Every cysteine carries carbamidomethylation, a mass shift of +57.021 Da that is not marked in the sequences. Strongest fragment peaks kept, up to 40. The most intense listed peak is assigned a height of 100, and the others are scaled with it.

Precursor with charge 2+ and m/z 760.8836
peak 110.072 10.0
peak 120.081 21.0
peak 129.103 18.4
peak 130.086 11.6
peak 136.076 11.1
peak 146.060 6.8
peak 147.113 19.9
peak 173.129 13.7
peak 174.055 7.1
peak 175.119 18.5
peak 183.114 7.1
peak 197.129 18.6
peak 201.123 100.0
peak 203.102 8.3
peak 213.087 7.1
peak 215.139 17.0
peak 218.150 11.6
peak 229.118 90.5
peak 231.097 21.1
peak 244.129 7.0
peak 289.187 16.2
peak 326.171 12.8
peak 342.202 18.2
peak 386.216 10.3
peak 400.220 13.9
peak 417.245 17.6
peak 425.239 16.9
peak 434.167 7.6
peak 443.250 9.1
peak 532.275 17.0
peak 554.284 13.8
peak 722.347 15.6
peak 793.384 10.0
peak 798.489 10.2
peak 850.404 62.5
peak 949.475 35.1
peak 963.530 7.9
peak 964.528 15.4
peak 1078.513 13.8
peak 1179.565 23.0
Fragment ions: y1-H2O = 129.10 | y1-NH3 = 130.09 | y1 = 147.11 | internal LT-H2O = 197.13 | a2 = 201.12 | internal TE-CO = 203.10 | internal TE-H2O = 213.09 | internal LT = 215.14 | y2 = 218.15 | b2 = 229.12 | internal TE = 231.10 | y3 = 289.19 | b3 = 342.20 | y4-NH3 = 400.22 | y4 = 417.25 | b4-H2O = 425.24 | internal W[Trp->Kynurenin]DQ = 434.17 | b4 = 443.25 | y5 = 532.28 | b5-H2O = 554.28 | y6 = 722.35 | y7 = 793.38 | y8 = 850.40 | y9 = 949.48 | y10 = 1078.51 | y11 = 1179.57
First choice: DLLTEVGAW[Trp->Kynurenin]DQAAK, 0.90
Molecular formula: C66H105N17O24; Theoretical neutral mass: 1519.7518 Da; Precursor error: +0.5 ppm; Cleavages seen: 12 of 13; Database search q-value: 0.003; Neutral mass: 1519.753 Da

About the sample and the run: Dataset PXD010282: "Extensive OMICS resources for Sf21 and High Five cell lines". Species listed for the study: Spodoptera frugiperda and Trichoplusia ni. Protease for the digest: trypsin. The software merged each recognised isotope cluster into one peak at charge 1.